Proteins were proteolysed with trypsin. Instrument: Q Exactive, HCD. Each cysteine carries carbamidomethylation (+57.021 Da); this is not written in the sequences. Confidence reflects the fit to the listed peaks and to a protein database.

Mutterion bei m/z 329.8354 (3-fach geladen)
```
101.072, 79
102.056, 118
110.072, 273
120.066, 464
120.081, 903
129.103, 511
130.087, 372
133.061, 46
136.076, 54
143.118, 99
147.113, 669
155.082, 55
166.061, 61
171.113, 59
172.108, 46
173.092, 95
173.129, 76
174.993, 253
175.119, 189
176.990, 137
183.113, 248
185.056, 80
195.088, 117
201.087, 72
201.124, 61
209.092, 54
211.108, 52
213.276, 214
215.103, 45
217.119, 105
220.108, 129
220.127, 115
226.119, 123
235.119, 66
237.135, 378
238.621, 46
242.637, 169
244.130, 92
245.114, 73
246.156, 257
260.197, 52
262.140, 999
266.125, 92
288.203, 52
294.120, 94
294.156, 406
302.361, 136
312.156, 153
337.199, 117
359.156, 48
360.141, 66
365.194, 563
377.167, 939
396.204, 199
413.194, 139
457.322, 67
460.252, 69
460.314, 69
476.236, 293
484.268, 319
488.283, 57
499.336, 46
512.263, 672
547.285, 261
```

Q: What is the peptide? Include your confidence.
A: VHGAFVDDK
Certainty: confident

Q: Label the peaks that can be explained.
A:
110.072 → immonium H
120.081 → immonium F
129.103 → y1-H2O
130.087 → y1-NH3
147.113 → y1
195.088 → int. HG
215.103 → int. VD
237.135 → b2
238.621 → y4++
244.130 → y2-H2O
245.114 → y2-NH3
262.140 → y2
266.125 → int. HGA
294.156 → b3
312.156 → y5++
337.199 → a4
359.156 → y3-H2O
360.141 → y3-NH3
365.194 → b4
377.167 → y3
413.194 → int. HGAF
476.236 → y4
484.268 → a5
512.263 → b5

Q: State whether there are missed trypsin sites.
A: There are none.

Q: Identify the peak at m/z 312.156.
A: That's y5++ at m/z 312.156, in other words the last 5 residues (FVDDK), charge 2+.

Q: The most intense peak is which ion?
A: The identity of the m/z 262.140 peak is y2: the last 2 residues (DK), charge 1+.

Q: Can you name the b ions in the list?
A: b2, b3, b4 and b5.